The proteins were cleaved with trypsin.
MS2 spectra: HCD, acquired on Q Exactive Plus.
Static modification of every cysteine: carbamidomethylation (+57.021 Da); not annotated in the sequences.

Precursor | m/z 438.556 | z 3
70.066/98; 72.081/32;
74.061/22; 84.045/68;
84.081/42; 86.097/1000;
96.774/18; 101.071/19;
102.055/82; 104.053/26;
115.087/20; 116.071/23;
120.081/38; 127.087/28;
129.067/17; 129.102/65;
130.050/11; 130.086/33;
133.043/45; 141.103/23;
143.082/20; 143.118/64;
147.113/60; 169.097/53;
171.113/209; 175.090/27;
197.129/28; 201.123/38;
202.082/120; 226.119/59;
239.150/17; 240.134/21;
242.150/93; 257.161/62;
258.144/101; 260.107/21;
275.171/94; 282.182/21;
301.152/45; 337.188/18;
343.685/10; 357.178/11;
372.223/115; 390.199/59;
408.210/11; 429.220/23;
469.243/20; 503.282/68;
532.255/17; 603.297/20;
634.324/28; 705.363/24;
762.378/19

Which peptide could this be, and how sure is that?
SNVPALEACPQK
Probability correct: 0.99

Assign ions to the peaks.
- 147.113: y1
- 74.061: y1++
- 275.171: y2
- 372.223: y3
- 532.255: y4
- 603.297: y5
- 202.082: b2
- 301.152: b3
- 469.243: b5
- 129.102: y1-H2O
- 130.086: y1-NH3
- 257.161: y2-H2O
- 258.144: y2-NH3
- 141.103: int. PA-CO
- 169.097: int. PA
- 197.129: int. VP
- 226.119: int. PQ
- 282.182: int. PAL
- 70.066: imm(P)
- 72.081: imm(V)
- 84.045: imm(E-H2O)
- 84.081: imm(K-NH3)
- 86.097: imm(L/I)
- 101.071: imm(Q)
- 102.055: imm(E)
- 133.043: imm(C(cam))
Likely also present: LGAMLDQK (2+, m/z 438.24): b2 171.113, b3 242.150, y3 390.199, y4 503.282, y5 634.324, y6 705.363, y7 762.378